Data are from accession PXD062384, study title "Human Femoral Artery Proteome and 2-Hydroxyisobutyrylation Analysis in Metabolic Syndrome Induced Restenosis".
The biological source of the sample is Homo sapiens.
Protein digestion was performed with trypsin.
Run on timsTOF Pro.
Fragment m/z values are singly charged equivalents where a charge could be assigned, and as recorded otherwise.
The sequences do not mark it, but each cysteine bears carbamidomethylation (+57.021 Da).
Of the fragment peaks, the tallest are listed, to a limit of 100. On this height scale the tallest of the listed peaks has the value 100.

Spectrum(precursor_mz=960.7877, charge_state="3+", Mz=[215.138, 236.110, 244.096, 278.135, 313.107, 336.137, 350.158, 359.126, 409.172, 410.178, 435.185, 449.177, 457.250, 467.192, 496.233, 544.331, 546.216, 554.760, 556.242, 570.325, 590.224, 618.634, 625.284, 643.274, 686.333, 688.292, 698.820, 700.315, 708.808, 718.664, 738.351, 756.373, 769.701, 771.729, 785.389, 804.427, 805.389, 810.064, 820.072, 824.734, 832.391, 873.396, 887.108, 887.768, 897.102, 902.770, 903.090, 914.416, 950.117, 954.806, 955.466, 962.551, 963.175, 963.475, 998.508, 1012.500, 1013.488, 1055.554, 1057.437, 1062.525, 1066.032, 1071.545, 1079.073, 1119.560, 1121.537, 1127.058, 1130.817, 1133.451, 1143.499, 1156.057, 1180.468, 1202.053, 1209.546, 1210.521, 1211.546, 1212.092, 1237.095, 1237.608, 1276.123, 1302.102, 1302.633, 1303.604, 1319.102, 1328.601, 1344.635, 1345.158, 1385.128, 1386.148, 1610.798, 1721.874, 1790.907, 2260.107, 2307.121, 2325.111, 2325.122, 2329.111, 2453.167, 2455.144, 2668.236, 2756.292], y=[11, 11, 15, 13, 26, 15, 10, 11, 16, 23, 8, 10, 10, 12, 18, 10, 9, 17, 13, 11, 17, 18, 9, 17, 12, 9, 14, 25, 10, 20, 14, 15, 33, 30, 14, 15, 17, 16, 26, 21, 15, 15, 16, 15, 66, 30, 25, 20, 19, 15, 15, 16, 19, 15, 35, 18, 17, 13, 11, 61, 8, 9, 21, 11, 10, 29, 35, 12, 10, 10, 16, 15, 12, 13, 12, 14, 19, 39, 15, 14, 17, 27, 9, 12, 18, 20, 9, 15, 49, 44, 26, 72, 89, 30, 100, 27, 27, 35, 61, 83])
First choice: LLGQSAASCHHAYIVLCIENSFMTAS (likely)
Precursor neutral mass: 2879.341 Da
Ion assignments:
278.135: y3
409.172: y4
556.242: y5
643.274: y6
570.325: b6
698.820: b13^2
1721.874: b16
1062.525: b19^2
1119.560: b20^2
2325.111: b21
1302.102: b23^2
1319.102: y24-NH3^2
2307.121: b21-H2O
2455.144: b22-NH3